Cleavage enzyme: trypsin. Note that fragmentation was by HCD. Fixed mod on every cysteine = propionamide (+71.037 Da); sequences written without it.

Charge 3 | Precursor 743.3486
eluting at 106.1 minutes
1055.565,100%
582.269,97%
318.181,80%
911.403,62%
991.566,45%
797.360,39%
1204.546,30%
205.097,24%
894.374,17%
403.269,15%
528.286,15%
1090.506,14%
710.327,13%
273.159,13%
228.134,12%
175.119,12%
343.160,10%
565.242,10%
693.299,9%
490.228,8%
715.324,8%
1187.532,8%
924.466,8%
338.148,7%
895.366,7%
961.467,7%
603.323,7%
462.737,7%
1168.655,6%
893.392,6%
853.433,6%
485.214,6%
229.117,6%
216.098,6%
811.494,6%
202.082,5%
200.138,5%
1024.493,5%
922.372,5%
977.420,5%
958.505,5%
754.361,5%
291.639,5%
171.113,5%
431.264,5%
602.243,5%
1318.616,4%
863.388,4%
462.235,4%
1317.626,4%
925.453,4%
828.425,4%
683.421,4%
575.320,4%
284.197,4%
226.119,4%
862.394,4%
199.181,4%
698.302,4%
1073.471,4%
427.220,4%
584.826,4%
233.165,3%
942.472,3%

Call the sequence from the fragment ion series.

The precursor ion (m/z 743.3486, charge 3+) has a neutral mass of 2227.024 Da.

The y ions, taken from the C-terminus, build up from water plus a proton (19.018):
y1 175.119: +156.101 = R
y2 338.148: +163.029 = M(+31.99)
y3 485.214: +147.066 = F
y4 582.269: +97.055 = P
y5 710.327: +128.058 = Q
y6 797.360: +87.033 = S
y7 911.403: +114.043 = N
y8 1024.493: +113.090 = L/I
From the last y ion up to MH+: 1203.54 = an unread stretch

b series from the N-terminal end, starting value H+ (1.007):
b(n) 228.134: +227.127 = a gap, perhaps A + R, or L/I + N, or Q + V
b(n) 343.160: +115.026 = D
b(n) 490.228: +147.068 = F
b(n) 961.467: +471.239 = an unread stretch
b(n) 1090.506: +129.039 = E
b(n) 1204.546: +114.040 = N
b(n) 1317.626: +113.080 = L/I

These steps get as far as {227.127}DF{471.239}ENLNSQPFM(diox)R, leaving the gaps open. Read L as L or I.

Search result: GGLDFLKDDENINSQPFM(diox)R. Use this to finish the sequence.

- GGL: calculated 227.127, observed 227.127
- LKDD: calculated 471.233, observed 471.239
The peptide's calculated mass is 2227.022 Da.

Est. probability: 90%
Peak identities: 171.113: internal GL | 175.119: y_1 | 200.138: a_3 | 202.082: internal NS | 216.098: internal SQ | 226.119: internal QP | 228.134: b_3 | 229.117: internal LD | 291.639: y_4++ | 338.148: y_2 | 343.160: b_4 | 462.235: a_5 | 485.214: y_3 | 490.228: b_5 | 565.242: y_4-NH3 | 582.269: y_4 | 693.299: y_5-NH3 | 710.327: y_5 | 797.360: y_6 | 828.425: b_8-H2O | 893.392: y_7-H2O | 894.374: y_7-NH3 | 911.403: y_7 | 961.467: b_9 | 1024.493: y_8 | 1073.471: b_10-NH3 | 1090.506: b_10 | 1187.532: b_11-NH3 | 1204.546: b_11 | 1317.626: b_12